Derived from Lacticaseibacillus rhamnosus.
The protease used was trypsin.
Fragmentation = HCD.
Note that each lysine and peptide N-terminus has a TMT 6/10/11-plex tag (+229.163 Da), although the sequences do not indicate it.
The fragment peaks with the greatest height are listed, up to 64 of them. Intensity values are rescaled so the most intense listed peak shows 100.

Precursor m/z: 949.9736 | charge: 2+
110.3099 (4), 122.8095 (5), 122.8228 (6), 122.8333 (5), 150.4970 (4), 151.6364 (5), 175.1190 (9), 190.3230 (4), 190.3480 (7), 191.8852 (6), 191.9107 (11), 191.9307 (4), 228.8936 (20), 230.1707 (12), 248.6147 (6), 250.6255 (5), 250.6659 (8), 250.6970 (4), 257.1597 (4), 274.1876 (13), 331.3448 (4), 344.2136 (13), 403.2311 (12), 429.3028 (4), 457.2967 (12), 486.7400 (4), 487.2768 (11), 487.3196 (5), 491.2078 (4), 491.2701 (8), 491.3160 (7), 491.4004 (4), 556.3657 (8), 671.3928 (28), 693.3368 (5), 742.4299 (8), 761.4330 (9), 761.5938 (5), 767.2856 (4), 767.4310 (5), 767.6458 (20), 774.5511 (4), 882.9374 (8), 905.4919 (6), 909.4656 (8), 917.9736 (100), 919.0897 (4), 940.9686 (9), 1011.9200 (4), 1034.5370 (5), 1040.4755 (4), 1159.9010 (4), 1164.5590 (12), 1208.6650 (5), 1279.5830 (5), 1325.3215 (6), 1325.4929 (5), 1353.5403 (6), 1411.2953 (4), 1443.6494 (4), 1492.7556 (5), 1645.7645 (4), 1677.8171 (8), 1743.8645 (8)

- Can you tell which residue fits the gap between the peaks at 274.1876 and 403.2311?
  Spacing 129.0435 -> glutamate (E), residue mass 129.0426.

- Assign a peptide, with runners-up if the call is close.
  NLVDAYEM(ox)LSDEVR [confident]

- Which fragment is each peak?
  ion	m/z
y1	175.1190
intact tag	230.1707
y2-NH3	257.1597
y2	274.1876
b1	344.2136
y3	403.2311
a2	429.3028
b2	457.2967
b3	556.3657
b4	671.3928
b5	742.4299
b6	905.4919
precursor-CH4SO(2+)	917.9736
precursor-H2O(2+)	940.9686
b7	1034.5370
y10-CH4SO	1164.5590
y11-CH4SO	1279.5830